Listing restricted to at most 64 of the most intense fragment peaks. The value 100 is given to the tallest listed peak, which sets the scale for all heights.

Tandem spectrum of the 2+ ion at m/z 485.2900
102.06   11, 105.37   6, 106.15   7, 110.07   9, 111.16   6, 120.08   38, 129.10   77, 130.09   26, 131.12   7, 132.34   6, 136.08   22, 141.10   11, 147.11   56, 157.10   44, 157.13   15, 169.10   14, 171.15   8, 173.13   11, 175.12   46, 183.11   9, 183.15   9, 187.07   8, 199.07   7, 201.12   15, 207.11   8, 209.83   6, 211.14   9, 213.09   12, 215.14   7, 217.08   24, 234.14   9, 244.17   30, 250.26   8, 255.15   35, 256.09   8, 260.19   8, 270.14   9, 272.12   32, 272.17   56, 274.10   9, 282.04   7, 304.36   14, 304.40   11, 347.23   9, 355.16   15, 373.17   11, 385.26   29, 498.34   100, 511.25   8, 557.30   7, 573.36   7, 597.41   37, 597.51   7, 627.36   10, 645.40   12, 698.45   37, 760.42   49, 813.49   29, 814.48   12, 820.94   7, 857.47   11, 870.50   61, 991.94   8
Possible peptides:
1. VGDTVIIPR 0.99
Elemental formula: C43H76N12O13
Mass error: -0.0 ppm
Explained intensity: 57%
Bond coverage: 8 of 8
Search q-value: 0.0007
Precursor neutral mass: 968.565 Da
Order not shown by the fragments: none
Assignments: y1 at 175.12 | y2 at 272.17 | y3 at 385.26 | y4 at 498.34 | y5 at 597.41 | y6 at 698.45 | y7 at 813.49 | y8 at 870.50 | b2 at 157.10 | b3 at 272.12 | b4 at 373.17 | y2-17 at 255.15 | b4-18 at 355.16 | a2 at 129.10 | int TV-28 at 173.13 | int TV-18 at 183.11 | int IP-28 at 183.15 | int DT-18 at 199.07 | int TV at 201.12 | int IP at 211.14 | int DT at 217.08 | int GDT-18 at 256.09 | int GDT at 274.10

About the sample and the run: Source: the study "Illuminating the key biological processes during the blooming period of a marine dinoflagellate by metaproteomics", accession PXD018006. Species of origin: Prorocentrum donghaiense. Sample details: material: cells (field phytoplankton); setting: coastal sea, dinoflagellate bloom area; extract: tryptic peptides, high-pH reversed-phase fraction. For digestion, trypsin was used. Spectra were recorded on Q Exactive HF using HCD fragmentation.